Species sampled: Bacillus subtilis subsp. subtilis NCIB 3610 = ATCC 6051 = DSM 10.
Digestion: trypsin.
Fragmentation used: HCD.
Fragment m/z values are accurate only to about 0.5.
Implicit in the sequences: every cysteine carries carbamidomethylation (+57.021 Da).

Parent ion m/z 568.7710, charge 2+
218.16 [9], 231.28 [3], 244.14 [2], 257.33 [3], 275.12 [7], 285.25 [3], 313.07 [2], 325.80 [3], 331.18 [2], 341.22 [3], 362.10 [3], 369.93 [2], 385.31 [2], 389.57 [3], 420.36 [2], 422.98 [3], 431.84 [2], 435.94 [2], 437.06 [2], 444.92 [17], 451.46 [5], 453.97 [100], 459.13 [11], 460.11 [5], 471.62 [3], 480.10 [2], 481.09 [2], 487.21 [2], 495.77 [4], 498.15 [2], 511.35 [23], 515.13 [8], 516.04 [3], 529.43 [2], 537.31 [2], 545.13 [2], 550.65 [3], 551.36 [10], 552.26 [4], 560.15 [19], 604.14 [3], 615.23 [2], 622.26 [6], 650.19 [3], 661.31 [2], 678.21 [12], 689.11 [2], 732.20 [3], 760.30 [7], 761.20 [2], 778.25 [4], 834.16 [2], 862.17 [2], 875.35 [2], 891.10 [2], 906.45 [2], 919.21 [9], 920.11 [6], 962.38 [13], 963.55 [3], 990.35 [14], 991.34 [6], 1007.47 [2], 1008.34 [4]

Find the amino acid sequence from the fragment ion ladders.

Neutral mass 1135.527 Da (precursor m/z 568.7710, 2+).

y ions in order from the C-terminus, measured from water plus a proton (19.018):
y2 218.16: +199.14 = maybe A + K/Q; order not shown
y3 275.12: +56.96 = G
y4 362.10: +86.98 = S
y5 459.13: +97.03 = P
y6 622.26: +163.13 = Y
y7 778.25: +155.99 = R
MH+ exceeds the last y ion by 358.28, corresponding to an open gap

Stepping through the b ions from the N-terminus, beginning from a proton (1.007):
b? 515.13: +514.12 = an open gap
b? 678.21: +163.08 = Y
b? 919.21: +241.00 = maybe K/Q + L/I; order not shown
b? 990.35: +71.14 = A
From the last b ion up to MH+ less water: 128.17 = K/Q

Partial sequence: <gap 358.28>RYPSGA(K/Q).

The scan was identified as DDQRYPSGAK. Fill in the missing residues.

358.28: DDQ, 358.112 by calculation
Whole peptide: calculated 1135.526 Da, measured 1135.527.

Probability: 99%
Assignments: y2 = 218.16; y3 = 275.12; y4 = 362.10; y8-H2O^2+ = 444.92; y8^2+ = 453.97; y5 = 459.13; b4-NH3 = 498.15; y9^2+ = 511.35; b4 = 515.13; b4 isotope = 516.04; y6 = 622.26; a5 = 650.19; b5 = 678.21; y7-H2O = 760.30; y7-H2O isotope = 761.20; y7 = 778.25; b8 = 919.21; b8 isotope = 920.11; a9 = 962.38; b9 = 990.35; b9 isotope = 991.34